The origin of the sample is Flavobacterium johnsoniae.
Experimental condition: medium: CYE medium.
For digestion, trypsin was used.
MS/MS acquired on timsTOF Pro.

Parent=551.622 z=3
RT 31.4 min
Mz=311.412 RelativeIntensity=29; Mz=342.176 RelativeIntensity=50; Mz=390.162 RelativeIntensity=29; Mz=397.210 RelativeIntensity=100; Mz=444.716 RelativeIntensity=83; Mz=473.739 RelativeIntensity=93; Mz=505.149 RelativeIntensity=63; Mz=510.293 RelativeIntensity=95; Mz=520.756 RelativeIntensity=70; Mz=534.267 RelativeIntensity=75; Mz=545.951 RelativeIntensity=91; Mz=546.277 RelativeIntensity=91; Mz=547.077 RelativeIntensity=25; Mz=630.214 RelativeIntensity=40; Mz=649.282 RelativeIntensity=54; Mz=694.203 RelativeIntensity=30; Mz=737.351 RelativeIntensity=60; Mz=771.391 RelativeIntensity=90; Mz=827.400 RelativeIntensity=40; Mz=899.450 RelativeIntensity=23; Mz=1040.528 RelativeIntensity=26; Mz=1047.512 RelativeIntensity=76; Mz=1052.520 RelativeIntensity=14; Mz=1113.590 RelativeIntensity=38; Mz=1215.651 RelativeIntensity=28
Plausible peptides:
* GSGVHHINNNLLSYK, probability 60%
* other, probability 40%
Measured neutral mass: 1651.844 Da
Labelled peaks: 397.210 -> y3; 510.293 -> y4; 545.951 -> parent-NH3+++; 342.176 -> int INN; 1215.651 -> y10